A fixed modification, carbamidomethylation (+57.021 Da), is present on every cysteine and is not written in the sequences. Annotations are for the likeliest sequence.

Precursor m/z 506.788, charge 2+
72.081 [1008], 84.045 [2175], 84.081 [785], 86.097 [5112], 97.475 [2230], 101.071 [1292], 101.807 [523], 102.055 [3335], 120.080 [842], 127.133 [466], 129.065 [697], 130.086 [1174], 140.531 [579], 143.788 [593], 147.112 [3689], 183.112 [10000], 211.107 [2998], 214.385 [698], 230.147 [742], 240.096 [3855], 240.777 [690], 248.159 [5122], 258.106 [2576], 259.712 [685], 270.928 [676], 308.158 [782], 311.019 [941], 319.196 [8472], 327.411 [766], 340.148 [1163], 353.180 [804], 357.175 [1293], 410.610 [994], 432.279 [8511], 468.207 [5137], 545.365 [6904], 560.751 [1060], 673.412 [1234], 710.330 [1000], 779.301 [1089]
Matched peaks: {"y_1 +K": 147.11, "y_2 +T": 248.16, "y_3 +A": 319.20, "y_4 +L": 432.28, "y_5 +I": 545.37, "b_2 +(-17.03)-QV": 211.11, "b_3 +E": 340.15, "b_4 +Q": 468.21, "y_1-NH3": 130.09, "y_2-H2O": 230.15, "a_1": 84.05, "a_2": 183.11, "int EQ-H2O": 240.10, "int EQ": 258.11, "int VEQ": 357.18, "imm. V": 72.08, "imm. K-NH3": 84.08, "imm. L/I": 86.10, "imm. Q": 101.07, "imm. E": 102.06}
Sequence: (-17.03)-QVEQILATK
Match confidence: 99%
PTMs: cyclisation to pyroglutamate on the N-terminus
Formula: C45H77N11O15
Theoretical neutral mass: 1011.5601 Da
Backbone bonds with an ion: 7 of 8
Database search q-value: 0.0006

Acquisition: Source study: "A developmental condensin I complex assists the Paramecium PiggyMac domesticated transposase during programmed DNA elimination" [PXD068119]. Sample: Paramecium tetraurelia. Proteins were cut into peptides with trypsin. Measurements were performed with timsTOF Pro 2 as the instrument.